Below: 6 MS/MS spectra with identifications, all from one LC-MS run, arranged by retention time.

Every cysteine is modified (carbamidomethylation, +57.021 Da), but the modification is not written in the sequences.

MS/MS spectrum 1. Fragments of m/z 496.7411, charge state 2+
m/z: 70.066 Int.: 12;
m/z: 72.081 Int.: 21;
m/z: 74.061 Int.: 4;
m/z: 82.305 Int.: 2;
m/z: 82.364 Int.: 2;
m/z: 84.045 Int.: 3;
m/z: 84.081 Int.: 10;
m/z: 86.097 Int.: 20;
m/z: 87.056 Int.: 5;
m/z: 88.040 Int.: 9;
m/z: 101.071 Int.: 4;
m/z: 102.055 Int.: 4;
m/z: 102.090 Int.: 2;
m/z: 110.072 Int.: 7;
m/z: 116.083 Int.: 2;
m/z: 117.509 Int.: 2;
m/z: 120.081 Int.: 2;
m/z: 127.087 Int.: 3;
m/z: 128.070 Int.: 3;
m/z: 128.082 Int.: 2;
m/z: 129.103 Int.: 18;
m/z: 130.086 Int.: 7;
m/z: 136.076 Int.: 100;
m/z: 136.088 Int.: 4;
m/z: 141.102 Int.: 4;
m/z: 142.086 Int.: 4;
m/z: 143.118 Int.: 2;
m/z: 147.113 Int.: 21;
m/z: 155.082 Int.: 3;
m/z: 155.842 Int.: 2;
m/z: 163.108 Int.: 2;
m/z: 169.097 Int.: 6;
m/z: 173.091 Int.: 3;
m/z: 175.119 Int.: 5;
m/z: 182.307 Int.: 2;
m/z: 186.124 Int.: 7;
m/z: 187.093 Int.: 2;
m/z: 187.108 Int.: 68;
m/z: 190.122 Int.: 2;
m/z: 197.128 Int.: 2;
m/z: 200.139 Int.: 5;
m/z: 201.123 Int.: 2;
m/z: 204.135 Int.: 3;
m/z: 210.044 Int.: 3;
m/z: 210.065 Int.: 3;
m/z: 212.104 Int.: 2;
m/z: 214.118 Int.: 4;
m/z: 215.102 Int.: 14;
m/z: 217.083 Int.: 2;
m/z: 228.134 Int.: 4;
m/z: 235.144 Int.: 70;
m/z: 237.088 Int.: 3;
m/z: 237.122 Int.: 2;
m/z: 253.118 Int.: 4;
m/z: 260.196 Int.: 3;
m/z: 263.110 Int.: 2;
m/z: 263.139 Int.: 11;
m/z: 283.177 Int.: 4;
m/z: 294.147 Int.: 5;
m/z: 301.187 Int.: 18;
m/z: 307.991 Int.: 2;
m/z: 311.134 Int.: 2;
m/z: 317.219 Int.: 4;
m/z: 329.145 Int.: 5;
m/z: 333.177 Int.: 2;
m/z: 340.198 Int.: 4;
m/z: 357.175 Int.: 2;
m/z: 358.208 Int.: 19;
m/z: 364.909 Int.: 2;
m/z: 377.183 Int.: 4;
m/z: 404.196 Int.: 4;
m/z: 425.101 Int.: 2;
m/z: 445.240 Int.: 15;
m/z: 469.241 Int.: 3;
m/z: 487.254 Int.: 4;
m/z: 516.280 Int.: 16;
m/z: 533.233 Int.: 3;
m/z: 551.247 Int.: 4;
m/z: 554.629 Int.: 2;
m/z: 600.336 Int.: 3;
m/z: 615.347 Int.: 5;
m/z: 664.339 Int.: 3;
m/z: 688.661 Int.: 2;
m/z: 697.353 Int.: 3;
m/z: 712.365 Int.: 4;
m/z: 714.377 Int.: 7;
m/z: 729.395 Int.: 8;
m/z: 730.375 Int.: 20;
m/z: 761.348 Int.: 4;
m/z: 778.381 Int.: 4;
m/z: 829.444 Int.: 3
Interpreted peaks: 147.113 y1, 294.147 y2, 551.247 y4, 664.339 y5, 778.381 y6, 215.102 b2, 329.145 b3, 129.103 y1-18, 130.086 y1-17, 404.196 y3-18, 487.254 y4-64, 533.233 y4-18, 600.336 y5-64, 714.377 y6-64, 761.348 y6-17, 311.134 b3-18, 88.040 a1, 187.108 a2, 357.175 internal-NLE, 72.081 V immonium, 84.045 E-18 immonium, 84.081 K-17 immonium, 86.097 L/I immonium, 87.056 N immonium, 101.071 Q immonium, 102.055 E immonium
Peptide: DVNLEQM[+15.9949]K 0.98
Source protein: ATPase family AAA domain-containing protein 3 (atad-3, Q20748)
Another precursor seems to contribute: YVNVASGPGK, charge 2, m/z 496.27; its peaks: 204.135 y2, 263.139 b2, 301.187 y3, 358.208 y4, 377.183 b3, 445.240 y5, 516.280 y6, 615.347 y7

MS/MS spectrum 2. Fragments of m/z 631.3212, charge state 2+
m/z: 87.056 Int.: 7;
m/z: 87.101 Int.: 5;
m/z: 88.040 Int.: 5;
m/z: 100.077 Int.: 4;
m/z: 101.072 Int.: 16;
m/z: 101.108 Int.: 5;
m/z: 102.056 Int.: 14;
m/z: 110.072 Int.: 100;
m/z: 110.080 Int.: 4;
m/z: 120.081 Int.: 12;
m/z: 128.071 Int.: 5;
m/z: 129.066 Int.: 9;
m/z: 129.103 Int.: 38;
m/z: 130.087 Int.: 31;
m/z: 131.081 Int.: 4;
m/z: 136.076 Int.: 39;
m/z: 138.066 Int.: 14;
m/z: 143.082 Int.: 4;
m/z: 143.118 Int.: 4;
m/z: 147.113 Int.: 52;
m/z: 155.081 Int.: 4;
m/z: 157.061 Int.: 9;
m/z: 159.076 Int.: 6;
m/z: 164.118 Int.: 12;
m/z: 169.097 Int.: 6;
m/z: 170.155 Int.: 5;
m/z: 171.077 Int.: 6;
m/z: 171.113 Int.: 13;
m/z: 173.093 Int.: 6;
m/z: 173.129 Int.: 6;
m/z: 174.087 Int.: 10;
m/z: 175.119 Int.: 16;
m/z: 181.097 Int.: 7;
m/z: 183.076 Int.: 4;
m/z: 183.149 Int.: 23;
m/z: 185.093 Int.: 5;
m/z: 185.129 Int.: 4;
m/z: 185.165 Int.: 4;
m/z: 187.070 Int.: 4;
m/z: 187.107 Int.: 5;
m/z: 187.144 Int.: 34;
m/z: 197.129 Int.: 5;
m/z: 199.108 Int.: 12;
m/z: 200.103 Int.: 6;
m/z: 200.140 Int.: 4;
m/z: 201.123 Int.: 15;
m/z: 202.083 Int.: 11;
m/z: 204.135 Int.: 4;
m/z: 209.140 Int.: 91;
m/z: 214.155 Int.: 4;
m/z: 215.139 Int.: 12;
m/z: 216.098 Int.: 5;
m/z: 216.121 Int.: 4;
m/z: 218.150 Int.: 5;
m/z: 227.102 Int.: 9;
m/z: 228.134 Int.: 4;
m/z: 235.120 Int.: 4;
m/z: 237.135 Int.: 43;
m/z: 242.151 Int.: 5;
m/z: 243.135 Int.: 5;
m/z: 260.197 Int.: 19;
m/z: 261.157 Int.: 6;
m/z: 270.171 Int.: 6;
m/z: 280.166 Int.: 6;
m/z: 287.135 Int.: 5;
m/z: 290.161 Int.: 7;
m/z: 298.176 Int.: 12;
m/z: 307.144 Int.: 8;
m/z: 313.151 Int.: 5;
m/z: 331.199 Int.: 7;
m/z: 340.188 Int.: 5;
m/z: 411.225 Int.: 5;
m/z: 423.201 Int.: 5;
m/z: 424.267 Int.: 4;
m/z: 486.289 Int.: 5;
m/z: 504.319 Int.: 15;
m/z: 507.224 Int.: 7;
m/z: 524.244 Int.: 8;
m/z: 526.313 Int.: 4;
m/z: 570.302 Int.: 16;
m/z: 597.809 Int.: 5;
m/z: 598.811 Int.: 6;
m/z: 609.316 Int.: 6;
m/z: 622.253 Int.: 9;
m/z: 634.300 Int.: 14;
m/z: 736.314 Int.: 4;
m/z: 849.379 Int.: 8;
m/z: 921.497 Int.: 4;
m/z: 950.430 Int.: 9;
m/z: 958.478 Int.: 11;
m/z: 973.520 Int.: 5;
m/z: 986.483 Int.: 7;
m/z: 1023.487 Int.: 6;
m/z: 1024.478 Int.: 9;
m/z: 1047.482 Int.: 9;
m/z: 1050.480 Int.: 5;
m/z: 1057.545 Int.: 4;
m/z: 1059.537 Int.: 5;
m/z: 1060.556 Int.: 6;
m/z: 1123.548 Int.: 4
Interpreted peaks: 147.113 y1, 260.197 y2, 504.319 y4, 973.520 y8, 1060.556 y9, 202.083 b2, 507.224 b5, 129.103 y1-18, 130.087 y1-17, 87.056 a1, 174.087 a2, 101.108 K immonium, 110.072 H immonium, 120.081 F immonium
Peptide: NSSAFNHPFIK 0.95
Source protein: Nose resistant to fluoxetine protein 6 (nrf-6, Q09225)

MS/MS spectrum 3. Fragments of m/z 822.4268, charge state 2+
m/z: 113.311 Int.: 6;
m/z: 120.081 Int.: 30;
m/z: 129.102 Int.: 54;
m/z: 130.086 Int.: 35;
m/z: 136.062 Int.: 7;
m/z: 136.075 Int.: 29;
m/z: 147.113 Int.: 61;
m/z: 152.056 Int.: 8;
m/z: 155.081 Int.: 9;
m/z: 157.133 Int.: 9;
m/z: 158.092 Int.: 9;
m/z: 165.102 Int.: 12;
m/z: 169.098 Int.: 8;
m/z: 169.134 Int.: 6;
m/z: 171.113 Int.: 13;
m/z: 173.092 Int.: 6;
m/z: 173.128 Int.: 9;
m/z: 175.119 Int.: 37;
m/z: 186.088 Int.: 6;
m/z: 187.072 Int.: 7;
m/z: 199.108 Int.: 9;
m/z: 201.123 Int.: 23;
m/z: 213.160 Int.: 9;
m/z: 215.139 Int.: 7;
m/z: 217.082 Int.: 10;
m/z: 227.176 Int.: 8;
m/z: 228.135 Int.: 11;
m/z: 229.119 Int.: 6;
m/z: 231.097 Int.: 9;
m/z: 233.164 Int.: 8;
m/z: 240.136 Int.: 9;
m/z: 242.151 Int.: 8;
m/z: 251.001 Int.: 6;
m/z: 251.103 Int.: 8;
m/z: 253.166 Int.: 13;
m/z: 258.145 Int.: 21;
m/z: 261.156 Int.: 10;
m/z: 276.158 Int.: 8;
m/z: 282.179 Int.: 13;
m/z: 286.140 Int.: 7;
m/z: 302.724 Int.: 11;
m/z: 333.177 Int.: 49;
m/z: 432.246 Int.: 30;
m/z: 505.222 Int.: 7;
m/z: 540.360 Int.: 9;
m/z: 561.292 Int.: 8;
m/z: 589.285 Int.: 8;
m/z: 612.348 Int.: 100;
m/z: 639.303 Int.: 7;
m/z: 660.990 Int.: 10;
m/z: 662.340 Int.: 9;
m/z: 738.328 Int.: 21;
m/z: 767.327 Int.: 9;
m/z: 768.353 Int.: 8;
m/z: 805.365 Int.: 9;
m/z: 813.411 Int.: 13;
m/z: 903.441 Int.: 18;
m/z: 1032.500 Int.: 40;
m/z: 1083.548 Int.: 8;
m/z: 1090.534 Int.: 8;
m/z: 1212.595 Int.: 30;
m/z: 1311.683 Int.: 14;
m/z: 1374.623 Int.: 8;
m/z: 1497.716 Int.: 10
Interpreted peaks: 147.113 y1, 276.158 y2, 333.177 y3, 432.246 y4, 561.292 y5, 662.340 y6, 1032.500 y9, 612.348 b5, 1083.548 b9, 1212.595 b10, 1311.683 b11, 1497.716 b13, 129.102 y1-18, 130.086 y1-17, 258.145 y2-18, 253.166 b2-17, 813.411 parent-18^2, 187.072 internal-GE, 201.123 internal-EV-28, 228.135 internal-LN, 229.119 internal-EV, 231.097 internal-TE, 286.140 internal-EVG
Peptide: IRLNDPICTEVGEK 0.99
Source protein: protein-synthesizing GTPase (eif-2gamma, Q95XR0)

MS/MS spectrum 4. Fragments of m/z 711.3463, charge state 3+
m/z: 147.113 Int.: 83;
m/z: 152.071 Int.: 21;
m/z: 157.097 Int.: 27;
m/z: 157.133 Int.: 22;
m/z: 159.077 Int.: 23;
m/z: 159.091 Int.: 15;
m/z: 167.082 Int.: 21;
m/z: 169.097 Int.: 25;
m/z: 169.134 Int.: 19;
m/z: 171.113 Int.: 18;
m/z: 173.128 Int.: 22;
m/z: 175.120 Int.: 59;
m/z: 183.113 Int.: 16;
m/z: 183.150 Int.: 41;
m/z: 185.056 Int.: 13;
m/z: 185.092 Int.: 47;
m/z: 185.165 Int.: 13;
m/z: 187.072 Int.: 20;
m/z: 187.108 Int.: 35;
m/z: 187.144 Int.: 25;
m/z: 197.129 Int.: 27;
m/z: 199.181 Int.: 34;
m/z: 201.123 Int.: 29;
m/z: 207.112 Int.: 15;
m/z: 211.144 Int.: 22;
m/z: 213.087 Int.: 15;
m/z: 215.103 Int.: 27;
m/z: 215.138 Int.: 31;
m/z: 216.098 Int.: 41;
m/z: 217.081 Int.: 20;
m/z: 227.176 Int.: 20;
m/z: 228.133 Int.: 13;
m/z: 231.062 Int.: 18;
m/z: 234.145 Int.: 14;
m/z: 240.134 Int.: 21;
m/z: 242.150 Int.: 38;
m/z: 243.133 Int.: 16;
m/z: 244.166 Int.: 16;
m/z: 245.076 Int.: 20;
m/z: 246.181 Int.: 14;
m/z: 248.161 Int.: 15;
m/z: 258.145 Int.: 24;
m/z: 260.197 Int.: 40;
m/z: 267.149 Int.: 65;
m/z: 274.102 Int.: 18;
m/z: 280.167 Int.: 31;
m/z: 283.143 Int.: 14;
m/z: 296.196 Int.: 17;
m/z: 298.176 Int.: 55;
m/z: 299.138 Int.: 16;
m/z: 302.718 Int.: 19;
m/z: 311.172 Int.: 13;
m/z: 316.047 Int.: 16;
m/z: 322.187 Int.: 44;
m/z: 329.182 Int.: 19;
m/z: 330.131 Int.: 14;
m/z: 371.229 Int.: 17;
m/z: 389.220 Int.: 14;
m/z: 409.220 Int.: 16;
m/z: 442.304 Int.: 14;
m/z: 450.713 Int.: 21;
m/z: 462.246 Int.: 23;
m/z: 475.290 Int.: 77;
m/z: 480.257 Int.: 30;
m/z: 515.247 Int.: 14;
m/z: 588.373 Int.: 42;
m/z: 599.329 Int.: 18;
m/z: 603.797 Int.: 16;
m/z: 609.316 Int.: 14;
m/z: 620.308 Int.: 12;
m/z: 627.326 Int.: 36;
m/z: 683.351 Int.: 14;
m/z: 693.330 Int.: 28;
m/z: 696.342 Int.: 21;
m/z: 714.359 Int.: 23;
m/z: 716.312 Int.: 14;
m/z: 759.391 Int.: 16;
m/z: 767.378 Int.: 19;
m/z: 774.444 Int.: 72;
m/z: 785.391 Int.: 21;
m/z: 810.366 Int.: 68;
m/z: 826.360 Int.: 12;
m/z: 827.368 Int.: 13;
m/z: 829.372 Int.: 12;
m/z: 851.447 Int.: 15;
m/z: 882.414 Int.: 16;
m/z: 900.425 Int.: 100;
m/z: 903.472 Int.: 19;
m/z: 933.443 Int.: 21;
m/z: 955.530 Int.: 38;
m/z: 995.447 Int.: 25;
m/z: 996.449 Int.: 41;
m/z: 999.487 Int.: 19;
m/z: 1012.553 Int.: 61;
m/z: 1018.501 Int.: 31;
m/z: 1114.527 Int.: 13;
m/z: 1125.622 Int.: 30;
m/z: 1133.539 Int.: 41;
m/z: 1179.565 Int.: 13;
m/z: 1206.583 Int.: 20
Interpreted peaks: 147.113 y1, 260.197 y2, 475.290 y4, 588.373 y5, 774.444 y7, 903.472 y8, 1018.501 y9, 1133.539 y10, 322.187 b3, 409.220 b4, 480.257 b5, 627.326 b6, 714.359 b7, 785.391 b8, 900.425 b9, 450.713 b9^2, 999.487 b10, 1114.527 b11, 829.372 b16^2, 371.229 y3-17, 462.246 b5-18, 609.316 b6-18, 696.342 b7-18, 767.378 b8-18, 882.414 b9-18, 157.133 a2, 599.329 a6, 274.102 internal-SAD, 311.172 internal-ISQ-18, 329.182 internal-ISQ, 330.131 internal-DVD
Peptide: LAHSAFSADVDDEGEISQIK 0.99
Source protein: Low-density lipoprotein receptor-related protein (lrp-1, Q04833)

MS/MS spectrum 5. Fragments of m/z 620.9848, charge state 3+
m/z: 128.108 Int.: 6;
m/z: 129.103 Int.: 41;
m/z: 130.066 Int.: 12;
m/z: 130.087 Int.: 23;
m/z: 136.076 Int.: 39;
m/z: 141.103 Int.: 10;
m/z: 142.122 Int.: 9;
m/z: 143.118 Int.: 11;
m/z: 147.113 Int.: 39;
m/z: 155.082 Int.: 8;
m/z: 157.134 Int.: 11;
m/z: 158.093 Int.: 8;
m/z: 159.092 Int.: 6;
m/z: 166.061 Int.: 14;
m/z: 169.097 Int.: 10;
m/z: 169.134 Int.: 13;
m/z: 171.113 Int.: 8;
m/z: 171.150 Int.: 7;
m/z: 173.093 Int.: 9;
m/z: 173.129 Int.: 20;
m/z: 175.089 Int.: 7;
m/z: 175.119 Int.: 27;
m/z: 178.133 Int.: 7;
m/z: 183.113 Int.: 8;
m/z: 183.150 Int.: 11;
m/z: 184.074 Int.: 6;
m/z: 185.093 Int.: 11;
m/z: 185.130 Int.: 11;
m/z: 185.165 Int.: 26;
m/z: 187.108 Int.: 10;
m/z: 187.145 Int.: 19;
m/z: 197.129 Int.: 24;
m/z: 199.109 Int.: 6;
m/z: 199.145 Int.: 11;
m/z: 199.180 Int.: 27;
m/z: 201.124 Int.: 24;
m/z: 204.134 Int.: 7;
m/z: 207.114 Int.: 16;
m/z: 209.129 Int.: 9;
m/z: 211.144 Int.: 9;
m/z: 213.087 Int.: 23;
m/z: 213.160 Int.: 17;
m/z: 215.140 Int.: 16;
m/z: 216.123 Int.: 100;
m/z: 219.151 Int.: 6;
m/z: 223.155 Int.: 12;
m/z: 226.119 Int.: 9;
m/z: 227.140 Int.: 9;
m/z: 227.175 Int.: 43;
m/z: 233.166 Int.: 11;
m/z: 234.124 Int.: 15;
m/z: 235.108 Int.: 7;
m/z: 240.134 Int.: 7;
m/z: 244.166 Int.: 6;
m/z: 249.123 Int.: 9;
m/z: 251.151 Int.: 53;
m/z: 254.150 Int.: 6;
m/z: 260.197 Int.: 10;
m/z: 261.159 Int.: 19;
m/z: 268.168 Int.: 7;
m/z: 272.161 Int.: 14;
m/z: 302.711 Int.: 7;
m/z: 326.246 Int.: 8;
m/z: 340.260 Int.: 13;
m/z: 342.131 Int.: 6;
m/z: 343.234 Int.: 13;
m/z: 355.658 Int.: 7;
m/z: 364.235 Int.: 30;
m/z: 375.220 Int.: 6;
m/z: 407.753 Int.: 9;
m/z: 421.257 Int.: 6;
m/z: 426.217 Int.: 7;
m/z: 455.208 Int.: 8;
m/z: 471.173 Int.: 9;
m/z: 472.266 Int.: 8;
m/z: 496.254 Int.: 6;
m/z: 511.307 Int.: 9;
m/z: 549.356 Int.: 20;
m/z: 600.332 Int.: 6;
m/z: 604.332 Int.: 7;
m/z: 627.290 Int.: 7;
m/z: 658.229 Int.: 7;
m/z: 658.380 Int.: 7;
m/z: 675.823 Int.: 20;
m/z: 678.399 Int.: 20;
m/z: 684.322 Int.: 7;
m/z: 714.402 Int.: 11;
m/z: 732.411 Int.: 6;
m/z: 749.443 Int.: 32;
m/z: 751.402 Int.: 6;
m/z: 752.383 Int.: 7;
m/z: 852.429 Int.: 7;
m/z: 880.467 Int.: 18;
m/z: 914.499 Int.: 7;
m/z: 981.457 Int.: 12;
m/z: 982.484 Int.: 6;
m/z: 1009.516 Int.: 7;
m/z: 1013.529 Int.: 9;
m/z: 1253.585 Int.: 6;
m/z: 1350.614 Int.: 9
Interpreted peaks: 147.113 y1, 549.356 y4, 678.399 y5, 749.443 y6, 375.220 y6^2, 880.467 y7, 1009.516 y8, 1253.585 y10, 627.290 y10^2, 1350.614 y11, 675.823 y11^2, 251.151 b2, 364.235 b3, 511.307 b4, 852.429 b7, 981.457 b8, 129.103 y1-18, 130.087 y1-17, 732.411 y6-17, 496.254 y8-18^2, 223.155 a2, 342.131 internal-PDE, 471.173 internal-PDEE
Peptide: LHLFPDEEMAEFVRK 0.99
Source protein: Ribosomal protein L13 (mrpl-13, Q95QL2)

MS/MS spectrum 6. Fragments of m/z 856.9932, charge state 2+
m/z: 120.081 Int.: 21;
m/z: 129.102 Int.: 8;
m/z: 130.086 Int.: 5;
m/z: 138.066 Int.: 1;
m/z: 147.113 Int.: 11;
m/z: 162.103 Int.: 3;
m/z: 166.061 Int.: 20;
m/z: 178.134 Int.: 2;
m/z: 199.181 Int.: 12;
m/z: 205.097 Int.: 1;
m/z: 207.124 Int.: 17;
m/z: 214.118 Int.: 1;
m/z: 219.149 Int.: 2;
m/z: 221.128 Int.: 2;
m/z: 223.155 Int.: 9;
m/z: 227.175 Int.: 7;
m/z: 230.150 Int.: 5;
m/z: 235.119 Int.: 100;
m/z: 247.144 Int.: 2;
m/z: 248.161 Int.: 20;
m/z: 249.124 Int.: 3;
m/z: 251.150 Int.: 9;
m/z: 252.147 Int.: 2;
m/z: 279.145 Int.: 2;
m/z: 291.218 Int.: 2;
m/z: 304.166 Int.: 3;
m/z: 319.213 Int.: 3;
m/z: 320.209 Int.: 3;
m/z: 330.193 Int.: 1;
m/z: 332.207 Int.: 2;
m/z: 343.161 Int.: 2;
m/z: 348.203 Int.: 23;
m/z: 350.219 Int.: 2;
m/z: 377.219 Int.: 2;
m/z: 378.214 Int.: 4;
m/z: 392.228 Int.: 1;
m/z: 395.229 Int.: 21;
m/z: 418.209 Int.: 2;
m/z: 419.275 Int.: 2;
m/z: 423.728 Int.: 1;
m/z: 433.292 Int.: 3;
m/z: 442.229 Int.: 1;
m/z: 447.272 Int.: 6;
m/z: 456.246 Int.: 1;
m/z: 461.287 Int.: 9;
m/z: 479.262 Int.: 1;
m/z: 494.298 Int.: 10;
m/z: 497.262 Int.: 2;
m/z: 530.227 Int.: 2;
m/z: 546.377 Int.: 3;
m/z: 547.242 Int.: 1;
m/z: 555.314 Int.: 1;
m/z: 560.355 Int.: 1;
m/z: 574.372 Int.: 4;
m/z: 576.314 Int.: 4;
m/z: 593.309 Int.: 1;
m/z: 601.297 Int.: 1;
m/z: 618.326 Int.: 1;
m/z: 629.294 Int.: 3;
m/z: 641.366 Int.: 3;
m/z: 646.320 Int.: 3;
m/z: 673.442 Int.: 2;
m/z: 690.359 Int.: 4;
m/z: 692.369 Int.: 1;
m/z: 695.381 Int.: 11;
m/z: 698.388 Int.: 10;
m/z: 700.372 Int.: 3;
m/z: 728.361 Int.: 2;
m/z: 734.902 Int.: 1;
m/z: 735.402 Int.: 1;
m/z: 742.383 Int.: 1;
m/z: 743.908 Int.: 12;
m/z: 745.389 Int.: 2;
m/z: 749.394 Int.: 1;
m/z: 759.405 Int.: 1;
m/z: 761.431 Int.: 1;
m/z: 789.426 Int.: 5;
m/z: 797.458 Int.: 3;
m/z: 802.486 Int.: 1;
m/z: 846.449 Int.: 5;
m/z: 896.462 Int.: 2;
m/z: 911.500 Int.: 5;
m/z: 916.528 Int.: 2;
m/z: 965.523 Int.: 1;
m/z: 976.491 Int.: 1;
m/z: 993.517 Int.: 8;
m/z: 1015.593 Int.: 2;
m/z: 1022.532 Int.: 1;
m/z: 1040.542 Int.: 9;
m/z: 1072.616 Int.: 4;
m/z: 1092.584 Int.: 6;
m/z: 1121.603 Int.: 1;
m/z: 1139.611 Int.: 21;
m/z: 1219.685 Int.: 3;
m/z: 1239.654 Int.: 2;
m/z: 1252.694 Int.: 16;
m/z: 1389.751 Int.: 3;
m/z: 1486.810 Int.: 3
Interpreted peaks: 147.113 y1, 248.161 y2, 395.229 y3, 494.298 y4, 641.366 y5, 698.388 y6, 797.458 y7, 911.500 y8, 1040.542 y9, 1139.611 y10, 1252.694 y11, 1389.751 y12, 695.381 y12^2, 1486.810 y13, 743.908 y13^2, 227.175 b2, 461.287 b4, 574.372 b5, 673.442 b6, 802.486 b7, 916.528 b8, 1015.593 b9, 1072.616 b10, 1219.685 b11, 129.102 y1-18, 130.086 y1-17, 230.150 y2-18, 377.219 y3-18, 1022.532 y9-18, 1121.603 y10-18, 734.902 y13-18^2, 199.181 a2, 433.292 a4, 546.377 a5, 205.097 internal-GF, 207.124 internal-PH-28, 214.118 internal-NV, 219.149 internal-FV-28, 221.128 internal-FT-28, 223.155 internal-HI-28, 235.119 internal-PH, 247.144 internal-FV, 249.124 internal-FT, 251.150 internal-HI, 304.166 internal-VGF, 343.161 internal-VEN, 348.203 internal-LPH, 350.219 internal-HIV, 418.209 internal-NVGF, 442.229 internal-VENV, 447.272 internal-PHIV, 456.246 internal-IVEN, 479.262 internal-HIVE, 576.314 internal-PHIVE, 690.359 internal-PHIVEN, 120.081 F immonium, 735.402 y13-18^2 iso1
Peptide: LLPHIVENVGFVFTK 0.99
Source protein: Large ribosomal subunit protein uL10 (rplp-0, Q93572)

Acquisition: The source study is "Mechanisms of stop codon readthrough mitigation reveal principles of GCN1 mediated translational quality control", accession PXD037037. Species listed for the study: Caenorhabditis elegans and Homo sapiens. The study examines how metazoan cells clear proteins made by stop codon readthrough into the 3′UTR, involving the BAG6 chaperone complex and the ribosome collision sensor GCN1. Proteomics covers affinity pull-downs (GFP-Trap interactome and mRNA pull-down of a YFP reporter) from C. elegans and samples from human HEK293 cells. The protease used was trypsin. Acquired on Q Exactive HF with HCD.